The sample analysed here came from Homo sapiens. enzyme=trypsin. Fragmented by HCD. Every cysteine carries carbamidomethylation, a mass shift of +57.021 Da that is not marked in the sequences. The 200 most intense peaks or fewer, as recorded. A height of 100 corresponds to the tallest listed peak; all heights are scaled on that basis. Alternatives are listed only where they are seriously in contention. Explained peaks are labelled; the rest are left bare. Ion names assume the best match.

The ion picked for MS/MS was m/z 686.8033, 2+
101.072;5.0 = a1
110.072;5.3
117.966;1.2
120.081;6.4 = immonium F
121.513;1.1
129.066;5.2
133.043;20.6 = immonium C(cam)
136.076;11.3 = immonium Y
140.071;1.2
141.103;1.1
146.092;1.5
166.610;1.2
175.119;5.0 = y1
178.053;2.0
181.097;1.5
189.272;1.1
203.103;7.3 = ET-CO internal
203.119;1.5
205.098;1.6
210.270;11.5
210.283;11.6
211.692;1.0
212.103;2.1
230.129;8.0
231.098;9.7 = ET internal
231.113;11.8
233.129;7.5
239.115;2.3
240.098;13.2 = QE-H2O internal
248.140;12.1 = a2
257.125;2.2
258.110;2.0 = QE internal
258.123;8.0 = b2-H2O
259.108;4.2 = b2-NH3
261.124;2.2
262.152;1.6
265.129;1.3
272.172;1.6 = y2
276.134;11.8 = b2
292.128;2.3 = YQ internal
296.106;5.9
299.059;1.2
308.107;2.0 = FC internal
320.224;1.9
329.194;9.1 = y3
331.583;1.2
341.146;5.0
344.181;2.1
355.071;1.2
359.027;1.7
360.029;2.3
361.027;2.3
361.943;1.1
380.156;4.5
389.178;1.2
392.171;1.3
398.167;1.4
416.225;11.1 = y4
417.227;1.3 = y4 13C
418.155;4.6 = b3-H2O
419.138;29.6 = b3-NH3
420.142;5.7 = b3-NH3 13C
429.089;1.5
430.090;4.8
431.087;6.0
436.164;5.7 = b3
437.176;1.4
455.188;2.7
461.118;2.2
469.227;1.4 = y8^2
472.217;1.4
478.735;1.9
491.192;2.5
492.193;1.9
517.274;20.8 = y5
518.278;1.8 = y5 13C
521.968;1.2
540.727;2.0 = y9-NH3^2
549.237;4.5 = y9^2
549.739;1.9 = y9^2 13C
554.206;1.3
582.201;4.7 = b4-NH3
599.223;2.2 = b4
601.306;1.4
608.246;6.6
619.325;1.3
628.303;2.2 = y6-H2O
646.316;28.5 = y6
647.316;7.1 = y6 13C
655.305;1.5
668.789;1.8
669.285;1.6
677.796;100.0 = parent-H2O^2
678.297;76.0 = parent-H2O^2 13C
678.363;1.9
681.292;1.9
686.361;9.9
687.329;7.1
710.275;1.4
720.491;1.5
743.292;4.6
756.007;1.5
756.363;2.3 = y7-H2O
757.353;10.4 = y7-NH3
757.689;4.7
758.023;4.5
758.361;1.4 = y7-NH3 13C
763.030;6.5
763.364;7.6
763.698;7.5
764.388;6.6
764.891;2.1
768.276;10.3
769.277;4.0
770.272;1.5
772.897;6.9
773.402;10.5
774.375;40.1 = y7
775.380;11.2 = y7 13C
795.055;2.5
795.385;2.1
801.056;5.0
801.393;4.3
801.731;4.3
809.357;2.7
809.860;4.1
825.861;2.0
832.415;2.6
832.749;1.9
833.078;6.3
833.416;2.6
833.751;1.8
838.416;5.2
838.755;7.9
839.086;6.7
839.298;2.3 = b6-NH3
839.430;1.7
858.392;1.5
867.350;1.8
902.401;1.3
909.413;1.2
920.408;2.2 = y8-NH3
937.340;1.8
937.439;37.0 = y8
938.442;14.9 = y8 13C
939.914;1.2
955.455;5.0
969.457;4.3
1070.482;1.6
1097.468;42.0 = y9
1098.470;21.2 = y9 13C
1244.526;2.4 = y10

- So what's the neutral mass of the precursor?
  Neutral mass: 1371.592 Da; formula: (m/z − 1.00728) × 2.

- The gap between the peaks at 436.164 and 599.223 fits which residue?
  The observed gap, 163.059, agrees with the residue mass of tyrosine (Y), 163.063.

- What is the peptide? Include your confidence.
  QFCYQETSGPR
Estimated confidence: 99%

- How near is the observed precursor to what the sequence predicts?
  A theoretical m/z of 686.8012 puts the error at +3.1 ppm.

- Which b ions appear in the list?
  b2, b3 and b4.